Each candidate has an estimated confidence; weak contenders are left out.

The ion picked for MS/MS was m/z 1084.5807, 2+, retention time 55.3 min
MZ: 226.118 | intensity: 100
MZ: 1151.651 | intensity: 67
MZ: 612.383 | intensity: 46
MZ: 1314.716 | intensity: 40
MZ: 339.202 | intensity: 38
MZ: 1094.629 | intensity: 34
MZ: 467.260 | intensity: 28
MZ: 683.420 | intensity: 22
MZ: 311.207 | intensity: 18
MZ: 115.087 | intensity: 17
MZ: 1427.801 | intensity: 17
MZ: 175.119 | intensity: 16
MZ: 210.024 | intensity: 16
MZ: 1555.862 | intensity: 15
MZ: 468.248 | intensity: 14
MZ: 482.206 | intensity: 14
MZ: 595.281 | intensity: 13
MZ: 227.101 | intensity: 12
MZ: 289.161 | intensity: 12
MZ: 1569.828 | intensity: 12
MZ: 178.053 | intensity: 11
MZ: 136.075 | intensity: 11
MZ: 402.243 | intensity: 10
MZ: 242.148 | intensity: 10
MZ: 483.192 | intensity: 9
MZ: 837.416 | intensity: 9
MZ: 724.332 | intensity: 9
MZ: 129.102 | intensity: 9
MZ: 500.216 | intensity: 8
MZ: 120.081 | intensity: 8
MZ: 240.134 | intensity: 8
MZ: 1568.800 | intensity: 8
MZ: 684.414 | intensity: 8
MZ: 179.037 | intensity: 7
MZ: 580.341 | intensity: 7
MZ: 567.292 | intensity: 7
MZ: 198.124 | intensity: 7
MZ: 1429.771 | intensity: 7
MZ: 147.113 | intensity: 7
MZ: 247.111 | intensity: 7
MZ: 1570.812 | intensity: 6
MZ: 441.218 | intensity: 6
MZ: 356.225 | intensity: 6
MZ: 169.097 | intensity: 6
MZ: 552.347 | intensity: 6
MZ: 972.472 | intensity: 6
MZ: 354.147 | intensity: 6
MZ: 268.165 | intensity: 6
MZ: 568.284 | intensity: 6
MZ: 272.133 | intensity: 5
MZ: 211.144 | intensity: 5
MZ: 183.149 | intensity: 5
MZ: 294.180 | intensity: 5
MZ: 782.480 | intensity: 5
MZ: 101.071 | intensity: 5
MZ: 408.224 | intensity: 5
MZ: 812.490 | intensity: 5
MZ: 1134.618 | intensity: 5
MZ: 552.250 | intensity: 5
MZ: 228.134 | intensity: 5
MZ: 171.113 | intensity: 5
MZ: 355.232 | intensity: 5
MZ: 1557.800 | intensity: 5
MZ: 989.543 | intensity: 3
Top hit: C[Carbamidomethyl]LPQ[Deamidated]IQLYGPTNVAPIINR
Probability: 0.99
Theoretical neutral mass: 2167.1460 Da | From protein: Copine-6 (CPNE6, O95741) | Residues: 400-418 | Species: Homo sapiens | Order not shown by the fragments: C1-Q4, P10-N12, P15-I16
Interpreted peaks: 175.119 (y1 +R), 289.161 (y2 +N), 402.243 (y3 +I), 612.383 (y5 +PI), 683.420 (y6 +A), 782.480 (y7 +V), 1094.629 (y10 +PTN), 1151.651 (y11 +G), 1314.716 (y12 +Y), 1427.801 (y13 +L), 1555.862 (y14 +Q), 500.216 (b4), 272.133 (y2-NH3), 1134.618 (y11-NH3), 482.206 (b4-H2O), 483.192 (b4-NH3), 724.332 (b6-NH3), 837.416 (b7-NH3), 169.097 (int AP), 171.113 (int VA), 183.149 (int LP-CO), 211.144 (int LP), 227.101 (int PQ[Deamidated]), 228.134 (int IN), 242.148 (int IQ), 268.165 (int VAP), 355.232 (int IQL), 468.248 (int PQ[Deamidated]IQ), 101.071 (imm(Q)), 136.075 (imm(Y))

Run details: Species: Homo sapiens. Conditions of this sample: run type: fraction series; material: post-mortem brain tissue; clinical group: dementia; fraction: ERLIC fraction 05. Protease: trypsin. Frag. method: HCD.